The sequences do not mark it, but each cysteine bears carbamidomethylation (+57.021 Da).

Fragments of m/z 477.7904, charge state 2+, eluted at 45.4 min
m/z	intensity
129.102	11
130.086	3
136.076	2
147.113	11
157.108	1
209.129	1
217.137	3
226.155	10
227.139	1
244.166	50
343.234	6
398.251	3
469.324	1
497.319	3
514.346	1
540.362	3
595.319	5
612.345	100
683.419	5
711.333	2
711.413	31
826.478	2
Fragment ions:
129.10: y1-H2O+
130.09: y1-NH3+
147.11: y1+
226.16: y2-H2O+
227.14: y2-NH3+
244.17: y2+
343.23: y3+
398.25: b4+
469.32: a5+
497.32: b5+
595.32: b6-NH3+
612.35: b6+
683.42: a7+
711.41: b7+
Candidate: RGIAVDVPK
Conf.: almost certain, 99%
Formula: C42H75N13O12 | Calculated monoisotopic mass: 953.5658 Da | Error: +0.5 ppm | Explained intensity: 94% | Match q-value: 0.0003 | Residues whose order the peaks leave open: R1-A4

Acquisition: Enzymatic digestion was performed using trypsin. Instrument: Orbitrap Exploris 480; fragmentation: HCD.